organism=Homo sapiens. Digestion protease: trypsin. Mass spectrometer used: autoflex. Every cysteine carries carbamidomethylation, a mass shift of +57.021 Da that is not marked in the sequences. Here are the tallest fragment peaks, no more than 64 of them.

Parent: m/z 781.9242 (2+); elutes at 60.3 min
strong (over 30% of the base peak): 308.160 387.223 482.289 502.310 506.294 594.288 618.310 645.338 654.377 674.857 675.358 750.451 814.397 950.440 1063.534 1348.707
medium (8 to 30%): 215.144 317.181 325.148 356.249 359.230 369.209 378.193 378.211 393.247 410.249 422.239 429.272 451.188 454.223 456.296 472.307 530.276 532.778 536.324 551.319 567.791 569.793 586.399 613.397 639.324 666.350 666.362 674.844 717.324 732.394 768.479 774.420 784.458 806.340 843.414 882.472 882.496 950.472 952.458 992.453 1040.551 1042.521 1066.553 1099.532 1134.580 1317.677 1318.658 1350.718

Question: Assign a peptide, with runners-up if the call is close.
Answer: TILTAIHCFPYVK
Match probability: 99%

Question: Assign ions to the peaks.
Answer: 429.272 is b4, 482.289 is b5-H2O, 506.294 is y4, 567.791 is y9++, 613.397 is b6, 618.310 is y10++, 666.350 is y11-NH3++, 674.857 is y11++, 675.358 is y11++ 13C, 750.451 is b7, 950.440 is y7, 1063.534 is y8, 1134.580 is y9, 1317.677 is b11, 1348.707 is y11

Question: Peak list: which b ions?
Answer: b4, b6, b7 and b11.